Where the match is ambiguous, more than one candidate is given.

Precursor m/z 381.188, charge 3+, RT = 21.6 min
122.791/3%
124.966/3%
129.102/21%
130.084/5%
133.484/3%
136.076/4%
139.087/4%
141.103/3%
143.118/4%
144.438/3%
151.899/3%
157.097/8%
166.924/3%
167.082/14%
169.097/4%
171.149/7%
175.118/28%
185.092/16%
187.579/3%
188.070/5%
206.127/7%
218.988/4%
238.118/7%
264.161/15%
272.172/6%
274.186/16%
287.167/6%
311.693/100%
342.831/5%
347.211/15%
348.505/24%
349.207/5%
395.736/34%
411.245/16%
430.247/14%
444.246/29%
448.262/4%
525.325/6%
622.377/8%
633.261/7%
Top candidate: SPS[+79.9663]PAPPPRR
Conf.: almost certain, 98%
PTMs: phosphorylation on S3 | Calculated mass: 1140.5441 Da | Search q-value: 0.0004 | Neutral mass: 1140.542 Da | Order not fixed by the main ion series: S1-P2, P7-R9
Peak assignments: [(141.103, "internal PA-CO"), (157.097, "a2"), (167.082, "b2-H2O"), (169.097, "internal PA"), (175.118, "y1"), (185.092, "b2"), (206.127, "y3-NH3^2"), (264.161, "y7^3"), (311.693, "y5^2"), (347.211, "y6^2"), (395.736, "y7^2"), (411.245, "y3-NH3"), (430.247, "y8-H3PO4^2"), (525.325, "y4"), (622.377, "y5")]

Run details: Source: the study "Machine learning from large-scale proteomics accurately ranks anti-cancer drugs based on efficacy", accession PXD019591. Sample species: Homo sapiens. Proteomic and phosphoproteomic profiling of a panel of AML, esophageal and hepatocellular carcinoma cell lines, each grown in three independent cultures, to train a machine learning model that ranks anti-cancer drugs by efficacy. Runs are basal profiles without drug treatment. Sample details: material: cancer cell line. Peptides were generated by digestion with trypsin. Instrument: Q Exactive Plus.